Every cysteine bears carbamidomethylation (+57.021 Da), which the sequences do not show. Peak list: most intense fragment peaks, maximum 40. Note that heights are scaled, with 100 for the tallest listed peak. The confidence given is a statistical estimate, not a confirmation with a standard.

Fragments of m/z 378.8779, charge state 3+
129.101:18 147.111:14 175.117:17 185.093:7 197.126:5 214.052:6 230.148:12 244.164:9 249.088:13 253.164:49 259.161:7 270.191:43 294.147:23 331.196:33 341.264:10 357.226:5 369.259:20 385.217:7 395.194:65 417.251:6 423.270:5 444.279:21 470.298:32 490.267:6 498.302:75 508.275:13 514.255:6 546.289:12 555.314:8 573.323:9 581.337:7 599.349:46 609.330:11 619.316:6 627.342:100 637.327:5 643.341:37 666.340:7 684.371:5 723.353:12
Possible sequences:
1. LRVEELTM(ox)K, 0.99
Chemical formula: C48H87N13O16S | Calculated monoisotopic mass: 1133.6114 Da | Precursor error: +0.4 ppm | Share of listed intensity explained: 77% | Species: Drosophila melanogaster
Ion assignments:
129.101 18 y1-18
147.111 14 y1
175.117 17 ?
185.093 7 ?
197.126 5 ?
214.052 6 ?
230.148 12 y2-64
244.164 9 ?
249.088 13 internal TM(ox)
253.164 49 b2-17
259.161 7 ?
270.191 43 b2
294.147 23 y2
331.196 33 y3-64
341.264 10 a3
357.226 5 ?
369.259 20 b3
385.217 7 internal RVE
395.194 65 y3
417.251 6 ?
423.270 5 ?
444.279 21 y4-64
470.298 32 ?
490.267 6 y4-18
498.302 75 b4
508.275 13 y4
514.255 6 internal RVEE
546.289 12 ?
555.314 8 ?
573.323 9 y5-64
581.337 7 ?
599.349 46 a5
609.330 11 b5-18
619.316 6 y5-18
627.342 100 b5
637.327 5 y5
643.341 37 ?
666.340 7 ?
684.371 5 ?
723.353 12 ?

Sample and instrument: Organism(s): Drosophila melanogaster. The proteins were cleaved with trypsin. The mass spectrometer was Orbitrap Fusion Lumos.